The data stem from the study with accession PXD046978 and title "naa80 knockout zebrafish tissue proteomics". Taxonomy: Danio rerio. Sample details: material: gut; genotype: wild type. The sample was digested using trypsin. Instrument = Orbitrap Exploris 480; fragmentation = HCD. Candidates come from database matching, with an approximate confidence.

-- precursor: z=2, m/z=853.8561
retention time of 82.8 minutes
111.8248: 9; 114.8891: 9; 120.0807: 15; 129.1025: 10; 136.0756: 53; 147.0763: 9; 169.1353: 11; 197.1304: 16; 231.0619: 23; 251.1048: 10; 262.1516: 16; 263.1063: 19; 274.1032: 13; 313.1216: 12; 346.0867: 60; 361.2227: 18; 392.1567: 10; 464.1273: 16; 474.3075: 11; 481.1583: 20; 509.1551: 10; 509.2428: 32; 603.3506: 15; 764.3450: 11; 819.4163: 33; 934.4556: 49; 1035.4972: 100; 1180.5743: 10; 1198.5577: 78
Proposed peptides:
- DDDYYTDSEEIVSR | 99%
Chemical formula: C71H103N17O32 | Calculated monoisotopic mass: 1705.6955 Da | Protein: Complement C3a.1 precursor (c3a.1, A0A8M1P7C1) | Location: 740-753 | Measured neutral mass: 1705.698 Da | Termini: one end was not made by the enzyme | Residues whose order the peaks leave open: S8-E9, S13-R14
Marked peaks: 262.1516 = y2; 361.2227 = y3; 474.3075 = y4; 603.3506 = y5; 819.4163 = y7; 934.4556 = y8; 1035.4972 = y9; 1198.5577 = y10; 231.0619 = b2; 346.0867 = b3; 509.1551 = b4; 509.2428 = y9-H2O^2; 481.1583 = a4; 136.0756 = immonium Y